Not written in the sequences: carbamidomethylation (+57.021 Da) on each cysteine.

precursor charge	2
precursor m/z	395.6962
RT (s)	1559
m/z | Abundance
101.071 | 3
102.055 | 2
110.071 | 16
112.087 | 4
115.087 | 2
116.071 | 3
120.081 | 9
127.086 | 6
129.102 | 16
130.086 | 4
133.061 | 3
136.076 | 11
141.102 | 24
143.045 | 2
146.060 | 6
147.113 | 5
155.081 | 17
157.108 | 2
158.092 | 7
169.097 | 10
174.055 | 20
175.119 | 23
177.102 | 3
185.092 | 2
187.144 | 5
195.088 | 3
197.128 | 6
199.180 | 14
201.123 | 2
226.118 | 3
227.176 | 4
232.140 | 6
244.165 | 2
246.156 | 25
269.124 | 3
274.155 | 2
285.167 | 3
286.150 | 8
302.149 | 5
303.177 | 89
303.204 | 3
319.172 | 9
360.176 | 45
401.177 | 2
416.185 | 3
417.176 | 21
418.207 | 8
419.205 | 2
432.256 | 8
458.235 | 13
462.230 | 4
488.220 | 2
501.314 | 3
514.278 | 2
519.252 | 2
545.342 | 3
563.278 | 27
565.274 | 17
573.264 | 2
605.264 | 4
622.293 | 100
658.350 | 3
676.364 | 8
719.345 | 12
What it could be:
1. APGFDQR (confident)
Monoisotopic mass: 789.3770 Da
Matched intensity: 62%
Bonds covered: 6 of 6
Source protein: Fructosamine-3-kinase (FN3K, Q9H479)
Taxon: Homo sapiens
Measured neutral mass: 789.378 Da
Residues the ladder does not order: none
Ions assigned: 101.071 imm Q, 112.087 imm R-NH3, 120.081 imm F, 127.086 int(PG-CO), 141.102 a2, 155.081 int(PG), 157.108 y1-H2O, 158.092 y1-NH3, 169.097 b2, 175.119 y1, 226.118 b3, 285.167 y2-H2O, 286.150 y2-NH3, 302.149 int(PGF), 303.177 y2, 360.176 y6^2, 401.177 y3-NH3, 417.176 int(PGFD), 418.207 y3, 565.274 y4, 605.264 y5-NH3, 622.293 y5, 719.345 y6

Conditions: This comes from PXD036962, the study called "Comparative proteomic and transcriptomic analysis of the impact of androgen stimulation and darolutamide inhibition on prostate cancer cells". The sample was sourced from Homo sapiens. The sample: strain: VCaP; material: prostate cancer cell line. The digest was prepared with trypsin. The peptide ions were fragmented by HCD; the mass spectrometer was Q Exactive Plus.